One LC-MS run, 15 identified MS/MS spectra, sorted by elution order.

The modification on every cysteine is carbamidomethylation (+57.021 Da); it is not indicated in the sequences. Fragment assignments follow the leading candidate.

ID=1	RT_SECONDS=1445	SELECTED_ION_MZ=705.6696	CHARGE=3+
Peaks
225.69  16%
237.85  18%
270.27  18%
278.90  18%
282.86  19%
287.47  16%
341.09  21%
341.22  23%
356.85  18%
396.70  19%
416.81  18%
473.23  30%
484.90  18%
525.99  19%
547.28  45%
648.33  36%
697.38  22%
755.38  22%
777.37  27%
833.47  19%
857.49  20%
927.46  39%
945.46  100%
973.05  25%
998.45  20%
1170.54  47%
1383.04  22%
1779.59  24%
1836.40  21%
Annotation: y5 = 547.28; y6 +T = 648.33; y7 +E = 777.37; y9 +PA = 945.46; y9 2+ = 473.23; b9 = 998.45; b11 +TA = 1170.54; y9-H2O = 927.46
Top hit: ADSRPVENETAPAETPSTSR 90%
Monoisotopic mass: 2113.9876 Da
Precursor mass error: -0.3 ppm
Organism: Chaetomium thermophilum

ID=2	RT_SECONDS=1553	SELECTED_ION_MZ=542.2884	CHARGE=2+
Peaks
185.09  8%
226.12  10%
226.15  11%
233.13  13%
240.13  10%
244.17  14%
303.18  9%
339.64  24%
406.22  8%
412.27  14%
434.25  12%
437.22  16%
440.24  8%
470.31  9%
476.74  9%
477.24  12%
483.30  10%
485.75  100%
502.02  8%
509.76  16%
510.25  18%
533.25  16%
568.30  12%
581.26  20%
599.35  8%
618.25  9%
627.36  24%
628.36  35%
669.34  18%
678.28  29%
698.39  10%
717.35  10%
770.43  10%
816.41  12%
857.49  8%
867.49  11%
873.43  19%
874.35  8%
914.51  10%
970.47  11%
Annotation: y2 +QR = 303.18; y3 +H = 440.24; y5 +GA = 568.30; y6 +T = 669.34; y7 +F = 816.41; y8 +G = 873.43; y8 2+ = 437.22; y9 2+ +P = 485.75; y9-H2O 2+ = 476.74; y9-NH3 2+ = 477.24
Top hit: IPGFTGAHQR 99%
Monoisotopic mass: 1082.5621 Da
Precursor mass error: +0.1 ppm
Organism: Chaetomium thermophilum

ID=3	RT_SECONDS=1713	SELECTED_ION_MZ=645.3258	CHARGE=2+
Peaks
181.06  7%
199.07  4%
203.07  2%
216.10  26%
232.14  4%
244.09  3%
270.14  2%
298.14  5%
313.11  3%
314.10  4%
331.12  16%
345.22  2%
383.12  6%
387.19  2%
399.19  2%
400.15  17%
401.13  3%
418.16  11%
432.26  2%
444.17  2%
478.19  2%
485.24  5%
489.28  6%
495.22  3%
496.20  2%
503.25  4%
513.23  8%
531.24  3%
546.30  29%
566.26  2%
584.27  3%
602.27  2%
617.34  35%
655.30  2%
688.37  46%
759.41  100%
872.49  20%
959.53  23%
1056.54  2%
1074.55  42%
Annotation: y2 +GR = 232.14; y3 +I = 345.22; y4 +S = 432.26; y5 +G = 489.28; y6 +G = 546.30; y7 +A = 617.34; y8 +A = 688.37; y9 +A = 759.41; y10 +I = 872.49; y11 +S = 959.53; y12 +D = 1074.55; b2 +SQ = 216.10; b3 +D = 331.12; b4 +S = 418.16; b5 +I = 531.24; b6 +A = 602.27; y12-H2O = 1056.54; b2-NH3 = 199.07; b3-H2O = 313.11; b3-NH3 = 314.10; b4-H2O = 400.15; b4-NH3 = 401.13; b5-H2O = 513.23; b6-H2O = 584.27; b7-H2O = 655.30; a5 = 503.25; int. DS = 203.07; int. QD = 244.09; int. DSIA = 387.19
Top hit: SQDSIAAAGGSIGR 99%
Monoisotopic mass: 1288.6371 Da
Precursor mass error: -0.1 ppm
Organism: Chaetomium thermophilum

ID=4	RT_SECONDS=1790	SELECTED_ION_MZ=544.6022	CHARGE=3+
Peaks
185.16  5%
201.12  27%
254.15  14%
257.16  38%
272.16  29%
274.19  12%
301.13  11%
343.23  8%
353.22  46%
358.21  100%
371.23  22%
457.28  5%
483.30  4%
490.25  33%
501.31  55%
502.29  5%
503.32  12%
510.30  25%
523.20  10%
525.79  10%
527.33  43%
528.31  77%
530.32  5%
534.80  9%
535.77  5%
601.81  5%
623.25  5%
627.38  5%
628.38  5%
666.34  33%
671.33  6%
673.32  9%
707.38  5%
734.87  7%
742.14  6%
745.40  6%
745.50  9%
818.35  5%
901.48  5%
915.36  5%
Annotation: y9 2+ = 601.81; y10 2+ +E = 666.34; y11 2+ +H = 734.87; y11 3+ = 490.25; b2 +YH = 301.13
Top hit: YHEEQIWSDRIR 90%
Monoisotopic mass: 1630.7852 Da
Precursor mass error: -0.3 ppm
Organism: Chaetomium thermophilum

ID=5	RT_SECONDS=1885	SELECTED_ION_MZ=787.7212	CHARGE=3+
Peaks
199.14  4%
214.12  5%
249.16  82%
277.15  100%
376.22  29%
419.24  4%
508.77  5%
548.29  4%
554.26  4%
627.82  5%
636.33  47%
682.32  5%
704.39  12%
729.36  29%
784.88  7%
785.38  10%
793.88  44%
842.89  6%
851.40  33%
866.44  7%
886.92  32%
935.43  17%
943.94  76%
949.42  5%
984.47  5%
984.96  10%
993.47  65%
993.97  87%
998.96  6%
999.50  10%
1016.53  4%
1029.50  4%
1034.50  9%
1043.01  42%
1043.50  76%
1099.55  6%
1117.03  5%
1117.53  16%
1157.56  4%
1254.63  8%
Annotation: y4 = 554.26; y5 +Q = 682.32; y7 +AI = 866.44; y8 +Y = 1029.50; y9 +Q = 1157.56; y17 2+ = 1043.50; y18 2+ +F = 1117.03; y17-H2O 2+ = 1034.50
Top hit: KFGITREEQDQYAIQSYER 90%
Monoisotopic mass: 2360.1397 Da
Precursor mass error: +0.9 ppm
Organism: Chaetomium thermophilum

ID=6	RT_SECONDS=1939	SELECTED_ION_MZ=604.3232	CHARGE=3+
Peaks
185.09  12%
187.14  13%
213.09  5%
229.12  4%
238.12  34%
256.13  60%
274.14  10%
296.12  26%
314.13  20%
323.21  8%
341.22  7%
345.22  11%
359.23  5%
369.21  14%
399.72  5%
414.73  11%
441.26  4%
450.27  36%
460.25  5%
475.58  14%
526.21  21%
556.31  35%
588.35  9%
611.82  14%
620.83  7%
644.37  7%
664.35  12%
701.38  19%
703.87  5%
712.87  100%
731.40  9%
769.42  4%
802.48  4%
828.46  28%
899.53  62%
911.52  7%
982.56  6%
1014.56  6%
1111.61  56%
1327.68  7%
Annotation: y3 +AVR = 345.22; y4 +D = 460.25; y5 +K = 588.35; y7 +TI = 802.48; y8 +P = 899.53; y8 2+ = 450.27; y9 +D = 1014.56; y10 +P = 1111.61; y10 2+ = 556.31; y11 2+ +E = 620.83; y12 +S = 1327.68; y12 2+ = 664.35; y13 2+ +P = 712.87; y14 2+ +I = 769.42; b3 +ATT = 274.14; y8-H2O 2+ = 441.26; y11-H2O 2+ = 611.82; y13-H2O 2+ = 703.87; b3-H2O = 256.13; b4-H2O = 369.21; int. PS = 185.09; int. PD = 213.09; int. PSE-H2O = 296.12; int. PSE = 314.13; int. PSEPD = 526.21
Top hit: ATTIPSEPDPTIKDAVR 99%
Monoisotopic mass: 1809.9472 Da
Precursor mass error: +0.3 ppm
Organism: Chaetomium thermophilum
Probable co-eluting peptide: KLESTAAPIAPSSTLAPR (3+), giving y6 = 644.37; b7 = 701.38; y7 = 731.40; y8 = 828.46; b9 = 911.52; b10 = 982.56

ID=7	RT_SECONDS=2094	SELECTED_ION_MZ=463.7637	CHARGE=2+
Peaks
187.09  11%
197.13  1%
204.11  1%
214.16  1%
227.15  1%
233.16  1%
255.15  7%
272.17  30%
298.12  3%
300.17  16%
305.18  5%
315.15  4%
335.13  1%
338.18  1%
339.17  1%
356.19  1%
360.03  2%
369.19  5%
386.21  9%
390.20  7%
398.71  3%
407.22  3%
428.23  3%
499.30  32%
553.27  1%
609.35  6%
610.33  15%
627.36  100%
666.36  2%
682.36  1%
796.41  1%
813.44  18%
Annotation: y2 +PR = 272.17; y3 +N = 386.21; y4 +I = 499.30; y5 +Q = 627.36; y6 +W = 813.44; y6 2+ = 407.22; b2 +LW = 300.17; b3 +Q = 428.23; y2-NH3 = 255.15; y3-NH3 = 369.19; y5-NH3 = 610.33; y6-NH3 = 796.41; y6-NH3 2+ = 398.71; int. WQ = 315.15; int. QIN = 356.19
Top hit: LWQINPR 99%
Monoisotopic mass: 925.5134 Da
Precursor mass error: -0.6 ppm
Organism: Chaetomium thermophilum

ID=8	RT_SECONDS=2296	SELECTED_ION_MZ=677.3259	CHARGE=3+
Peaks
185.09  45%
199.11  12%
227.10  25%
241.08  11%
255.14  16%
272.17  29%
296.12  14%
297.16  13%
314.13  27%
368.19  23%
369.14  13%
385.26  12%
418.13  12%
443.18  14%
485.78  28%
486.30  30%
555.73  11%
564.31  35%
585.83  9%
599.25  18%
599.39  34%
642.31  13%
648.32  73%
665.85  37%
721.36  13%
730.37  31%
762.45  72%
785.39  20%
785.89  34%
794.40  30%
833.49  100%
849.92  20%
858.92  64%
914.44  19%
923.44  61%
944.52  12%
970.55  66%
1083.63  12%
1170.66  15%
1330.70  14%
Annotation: y2 +PR = 272.17; y3 +L = 385.26; y4 +T = 486.30; y5 +L = 599.39; y6 +Y = 762.45; y7 +A = 833.49; y8 +H = 970.55; y8 2+ = 485.78; y9 +L = 1083.63; y10 +S = 1170.66; y10 2+ = 585.83; y11 +C = 1330.70; y11 2+ = 665.85; y12 2+ +E = 730.37; y13 2+ +Q = 794.40; y14 2+ +E = 858.92; y15 2+ +E = 923.44; y16 3+ +P = 648.32; b2 +SP = 185.09; b3 +E = 314.13; b4 +E = 443.18; b10 2+ = 599.25; y2-NH3 = 255.14; y12-H2O 2+ = 721.36; y13-H2O 2+ = 785.39; y13-NH3 2+ = 785.89; y14-H2O 2+ = 849.92; y15-H2O 2+ = 914.44; b3-H2O = 296.12; int. PE-CO = 199.11; int. PE = 227.10
Top hit: SPEEQECSLHAYLTLPR 99%
Monoisotopic mass: 2028.9575 Da
Precursor mass error: -0.8 ppm
Organism: Chaetomium thermophilum

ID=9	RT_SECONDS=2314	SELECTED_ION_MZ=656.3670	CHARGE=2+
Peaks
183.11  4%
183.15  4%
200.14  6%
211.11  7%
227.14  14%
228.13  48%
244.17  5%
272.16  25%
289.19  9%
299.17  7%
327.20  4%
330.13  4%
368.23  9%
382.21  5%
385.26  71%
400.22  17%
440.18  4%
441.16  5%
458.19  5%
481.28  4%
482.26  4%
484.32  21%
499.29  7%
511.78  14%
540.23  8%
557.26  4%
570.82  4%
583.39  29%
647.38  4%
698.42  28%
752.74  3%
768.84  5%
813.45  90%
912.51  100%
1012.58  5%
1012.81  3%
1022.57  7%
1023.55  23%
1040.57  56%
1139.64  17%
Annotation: y3 +PIR = 385.26; y4 +V = 484.32; y5 +V = 583.39; y6 +D = 698.42; y7 +D = 813.45; y8 +V = 912.51; y9 +Q = 1040.57; y10 +V = 1139.64; b3 +TAV = 272.16; b4 +Q = 400.22; b5 +V = 499.29; y3-NH3 = 368.23; y9-H2O = 1022.57; y9-NH3 = 1023.55; y9-H2O 2+ = 511.78; b4-H2O = 382.21; b5-H2O = 481.28; b5-NH3 = 482.26; a3 = 244.17; int. VQ-CO = 200.14; int. VQ = 228.13; int. AVQ = 299.17; int. VQV = 327.20; int. VDD = 330.13; int. QVDD = 458.19
Top hit: TAVQVDDVVPIR 99%
Monoisotopic mass: 1310.7194 Da
Precursor mass error: +0.0 ppm
Organism: Chaetomium thermophilum

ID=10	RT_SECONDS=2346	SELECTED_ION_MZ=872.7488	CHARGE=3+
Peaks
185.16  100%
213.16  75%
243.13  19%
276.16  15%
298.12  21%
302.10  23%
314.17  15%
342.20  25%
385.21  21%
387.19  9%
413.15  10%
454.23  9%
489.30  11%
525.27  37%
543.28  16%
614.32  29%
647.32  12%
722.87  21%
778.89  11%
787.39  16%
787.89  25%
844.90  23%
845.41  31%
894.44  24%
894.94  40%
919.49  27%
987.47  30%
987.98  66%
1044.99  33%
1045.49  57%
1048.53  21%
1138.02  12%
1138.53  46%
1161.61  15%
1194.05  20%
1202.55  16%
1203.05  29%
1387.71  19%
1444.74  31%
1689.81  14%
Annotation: y2 +EK = 276.16; y8 = 919.49; y9 +E = 1048.53; y10 +L = 1161.61; y12 +PE = 1387.71; y13 +G = 1444.74; y13 2+ = 722.87; y14 2+ +E = 787.39; y15 2+ +D = 844.90; y16 2+ +V = 894.44; y18 2+ +GE = 987.47; y19 2+ +D = 1044.99; y20 2+ +W = 1138.02; y21 2+ +E = 1202.55; b2 +VL = 213.16; b3 +E = 342.20; y3-H2O = 387.19; y21-NH3 2+ = 1194.05; a2 = 185.16; int. LE = 243.13; int. DGE = 302.10; y14 2+ M+1 = 787.89; y15 2+ M+1 = 845.41; y16 2+ M+1 = 894.94; y18 2+ M+1 = 987.98; y19 2+ M+1 = 1045.49; y21 2+ M+1 = 1203.05
Top hit: VLEWDGEVDEGPELEGSRTLEEK 99%
Monoisotopic mass: 2615.2239 Da
Precursor mass error: +0.3 ppm
Organism: Chaetomium thermophilum

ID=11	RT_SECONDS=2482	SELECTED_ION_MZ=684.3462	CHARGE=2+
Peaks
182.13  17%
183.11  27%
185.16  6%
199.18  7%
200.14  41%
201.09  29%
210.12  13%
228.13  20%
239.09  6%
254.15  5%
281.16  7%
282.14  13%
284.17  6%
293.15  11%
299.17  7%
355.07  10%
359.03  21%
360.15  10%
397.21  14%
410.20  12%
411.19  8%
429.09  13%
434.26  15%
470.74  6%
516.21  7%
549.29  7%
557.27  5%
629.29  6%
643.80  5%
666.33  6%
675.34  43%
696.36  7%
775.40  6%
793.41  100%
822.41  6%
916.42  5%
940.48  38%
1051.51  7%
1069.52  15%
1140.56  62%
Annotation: y4 = 434.26; y5 +D = 549.29; y6 +F = 696.36; y7 +P = 793.41; y7 2+ = 397.21; y8 +F = 940.48; y8 2+ = 470.74; y9 +E = 1069.52; y10 +A = 1140.56; b2 +QV = 228.13; b3 +A = 299.17; y7-H2O = 775.40; y9-H2O = 1051.51; b2-H2O = 210.12; b3-H2O = 281.16; b3-NH3 = 282.14; b4-H2O = 410.20; b4-NH3 = 411.19; b5-H2O = 557.27; b8-H2O = 916.42; a2 = 200.14; p-H2O 2+ = 675.34; int. AE = 201.09; int. PFD = 360.15
Top hit: QVAEFPFDSSIK 99%
Monoisotopic mass: 1366.6769 Da
Precursor mass error: +0.7 ppm
Organism: Chaetomium thermophilum

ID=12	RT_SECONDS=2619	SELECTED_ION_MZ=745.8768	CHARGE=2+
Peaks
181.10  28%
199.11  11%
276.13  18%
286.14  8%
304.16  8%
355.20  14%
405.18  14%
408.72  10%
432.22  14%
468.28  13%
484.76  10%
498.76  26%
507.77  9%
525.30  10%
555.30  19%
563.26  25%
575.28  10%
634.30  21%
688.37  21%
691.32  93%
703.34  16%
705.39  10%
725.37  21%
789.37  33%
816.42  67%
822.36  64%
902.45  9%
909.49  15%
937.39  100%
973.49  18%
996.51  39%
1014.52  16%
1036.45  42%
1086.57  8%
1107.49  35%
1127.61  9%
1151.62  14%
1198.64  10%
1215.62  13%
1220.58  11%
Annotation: y6 = 789.37; y7 +L = 902.45; y8 +A = 973.49; y9 +I = 1086.57; y10 +E = 1215.62; b2 +FQ = 276.13; b3 +E = 405.18; y6-CH4SO = 725.37; y8-CH4SO = 909.49; y10-CH4SO = 1151.62
Top hit: FQEIALPSM[+15.9949]WPR 90%
Monoisotopic mass: 1489.7388 Da
Precursor mass error: +0.2 ppm
Organism: Chaetomium thermophilum
Probable co-eluting peptide: IPSAVGYQPTLAVDMGAMQER (3+), giving y2 = 304.16; y3 = 432.22; b5 = 468.28; b6 = 525.30; y4 = 563.26; y5 = 634.30; b7 = 688.37; y6 = 691.32; b8 = 816.42; y7 = 822.36; y8 = 937.39; b10 = 1014.52; y9 = 1036.45; y10 = 1107.49; b11 = 1127.61; b12 = 1198.64; y11 = 1220.58

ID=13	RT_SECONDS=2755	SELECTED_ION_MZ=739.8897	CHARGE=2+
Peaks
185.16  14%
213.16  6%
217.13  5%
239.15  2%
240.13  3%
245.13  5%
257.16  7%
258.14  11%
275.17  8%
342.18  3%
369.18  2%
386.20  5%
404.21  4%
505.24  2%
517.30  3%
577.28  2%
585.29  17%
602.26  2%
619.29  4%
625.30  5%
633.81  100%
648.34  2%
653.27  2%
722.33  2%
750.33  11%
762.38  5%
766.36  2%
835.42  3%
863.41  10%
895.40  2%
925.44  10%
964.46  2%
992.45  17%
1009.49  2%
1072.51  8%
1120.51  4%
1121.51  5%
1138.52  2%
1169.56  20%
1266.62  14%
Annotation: y2 +QK = 275.17; y3 +E = 404.21; y4 +I = 517.30; y5 +M = 648.34; y6 +N = 762.38; y7 +Y = 925.44; y8 +F = 1072.51; y9 +P = 1169.56; y9 2+ = 585.29; y10 +P = 1266.62; y10 2+ = 633.81; b2 +IV = 213.16; y2-H2O = 257.16; y2-NH3 = 258.14; y3-H2O = 386.20; y10-NH3 2+ = 625.30; a2 = 185.16; int. PF-CO = 217.13; int. PF = 245.13; int. PPF = 342.18; int. PPFY = 505.24; int. PPFYN = 619.29; int. PFYNM = 653.27; int. PPFYNM = 750.33; int. PFYNMI = 766.36
Top hit: IVPPFYNMIEQK 99%
Monoisotopic mass: 1477.7639 Da
Precursor mass error: +0.6 ppm
Organism: Chaetomium thermophilum

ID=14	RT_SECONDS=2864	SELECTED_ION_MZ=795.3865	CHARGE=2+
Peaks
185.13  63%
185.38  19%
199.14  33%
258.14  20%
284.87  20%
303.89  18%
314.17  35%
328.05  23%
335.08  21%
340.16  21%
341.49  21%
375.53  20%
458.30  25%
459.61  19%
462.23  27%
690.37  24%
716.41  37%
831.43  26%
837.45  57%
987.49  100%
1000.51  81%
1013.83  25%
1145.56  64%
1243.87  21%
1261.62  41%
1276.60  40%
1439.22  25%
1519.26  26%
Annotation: y3 +WEK = 462.23; y7 = 987.49; y9 +GT = 1145.56; y10 +M = 1276.60; b2 +IA = 185.13; b3 +E = 314.17; y2-H2O = 258.14
Top hit: IAEMGTPWELWEK 90%
Monoisotopic mass: 1588.7596 Da
Precursor mass error: -0.7 ppm
Organism: Chaetomium thermophilum

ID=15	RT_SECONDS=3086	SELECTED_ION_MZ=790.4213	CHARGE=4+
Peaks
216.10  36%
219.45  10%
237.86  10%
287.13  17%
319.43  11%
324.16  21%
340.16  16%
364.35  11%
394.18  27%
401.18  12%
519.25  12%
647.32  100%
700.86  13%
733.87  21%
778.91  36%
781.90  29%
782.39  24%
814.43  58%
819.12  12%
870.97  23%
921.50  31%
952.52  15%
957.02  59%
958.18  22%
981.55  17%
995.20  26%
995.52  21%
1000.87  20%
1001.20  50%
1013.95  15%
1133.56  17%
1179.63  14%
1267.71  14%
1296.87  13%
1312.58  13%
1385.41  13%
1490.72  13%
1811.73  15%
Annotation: y3 +CSK = 394.18; y6 +PGV = 647.32; y6 2+ = 324.16; y14 2+ = 778.91; y15 2+ +A = 814.43; y16 2+ +L = 870.97; y17 2+ +T = 921.50; y18 2+ +A = 957.02; y27 3+ = 958.18; y29 3+ +GA = 1000.87; b3 +SAG = 216.10; b4 +A = 287.13; b12 = 1133.56; b5-H2O = 340.16; b15-H2O 2+ = 700.86; y29 3+ M+1 = 1001.20
Top hit: SAGAAGETVKNFLATLAENNRLGLLPGVCSK 90%
Monoisotopic mass: 3157.6554 Da
Precursor mass error: +0.2 ppm
Organism: Chaetomium thermophilum

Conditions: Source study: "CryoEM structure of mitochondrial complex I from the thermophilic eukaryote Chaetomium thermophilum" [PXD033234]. Sample: Thermochaetoides thermophila. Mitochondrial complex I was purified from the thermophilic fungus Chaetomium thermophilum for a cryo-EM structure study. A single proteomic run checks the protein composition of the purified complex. Sample details: material: purified mitochondrial complex I. Enzymatic digestion was performed using trypsin. Mass spectrometer: Orbitrap Fusion Lumos. Fragmentation method: HCD.